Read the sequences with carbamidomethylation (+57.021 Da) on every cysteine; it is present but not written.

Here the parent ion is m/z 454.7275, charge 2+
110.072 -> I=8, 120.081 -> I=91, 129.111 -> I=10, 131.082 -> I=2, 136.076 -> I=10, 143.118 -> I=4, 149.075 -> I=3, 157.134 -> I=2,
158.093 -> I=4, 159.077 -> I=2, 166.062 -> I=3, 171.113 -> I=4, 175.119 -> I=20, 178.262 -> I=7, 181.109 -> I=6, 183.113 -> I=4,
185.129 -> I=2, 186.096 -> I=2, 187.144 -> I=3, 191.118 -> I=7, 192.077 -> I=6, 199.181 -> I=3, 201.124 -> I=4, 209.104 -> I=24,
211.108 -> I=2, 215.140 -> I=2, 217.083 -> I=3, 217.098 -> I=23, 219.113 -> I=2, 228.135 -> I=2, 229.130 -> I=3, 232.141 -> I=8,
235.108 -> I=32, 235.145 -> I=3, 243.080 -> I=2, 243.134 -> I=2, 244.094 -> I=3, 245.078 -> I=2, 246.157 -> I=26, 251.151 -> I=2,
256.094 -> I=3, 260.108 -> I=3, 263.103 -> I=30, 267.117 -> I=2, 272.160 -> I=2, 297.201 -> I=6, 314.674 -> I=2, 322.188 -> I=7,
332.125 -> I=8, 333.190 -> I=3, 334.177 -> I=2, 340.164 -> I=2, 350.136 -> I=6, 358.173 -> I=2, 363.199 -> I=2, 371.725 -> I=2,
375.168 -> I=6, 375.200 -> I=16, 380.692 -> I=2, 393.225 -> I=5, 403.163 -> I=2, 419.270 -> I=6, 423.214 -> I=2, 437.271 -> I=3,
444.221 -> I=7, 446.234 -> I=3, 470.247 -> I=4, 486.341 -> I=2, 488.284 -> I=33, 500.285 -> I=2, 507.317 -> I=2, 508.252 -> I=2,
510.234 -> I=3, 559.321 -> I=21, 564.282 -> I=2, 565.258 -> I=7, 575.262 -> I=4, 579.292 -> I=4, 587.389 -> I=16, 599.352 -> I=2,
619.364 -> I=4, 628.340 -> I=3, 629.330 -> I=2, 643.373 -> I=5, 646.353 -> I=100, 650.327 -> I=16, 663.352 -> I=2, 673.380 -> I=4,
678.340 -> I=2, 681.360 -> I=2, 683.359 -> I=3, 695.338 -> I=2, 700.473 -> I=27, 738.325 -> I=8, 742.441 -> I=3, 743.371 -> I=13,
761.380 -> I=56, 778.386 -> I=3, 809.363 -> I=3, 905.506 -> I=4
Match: FDSALEAR, 99%
Theoretical neutral mass: 907.4399 Da; Error: +0.6 ppm; Matched intensity: 57%; Bond coverage: 7 of 7; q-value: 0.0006; Protein match: Hypothetical conserved protein (RHE_CH02340, Q2K7R6); Location: 1125-1132; Precursor neutral mass: 907.440 Da
Peak labels:
175.119 y1
246.157 y2
375.200 y3
488.284 y4
559.321 y5
646.353 y6
761.380 y7
263.103 b2
350.136 b3
158.093 y1-NH3
229.130 y2-NH3
358.173 y3-NH3
628.340 y6-H2O
629.330 y6-NH3
314.674 y6-H2O 2+
743.371 y7-H2O
332.125 b3-H2O
403.163 b4-H2O
235.108 a2
131.082 internal-SA-CO
157.134 internal-AL-CO
159.077 internal-SA
185.129 internal-AL
215.140 internal-LE-CO
243.134 internal-LE
272.160 internal-SAL
120.081 immonium F

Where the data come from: Material from Rhizobium etli CFN 42 was analysed. Recorded for this sample: strain: CFN42; material: free-living cells; setting: free-living culture; time: 6 h growth; medium: minimal medium with ammonium chloride and succinate. The digest was prepared with trypsin. Mass spectrometer LTQ, fragmentation HCD.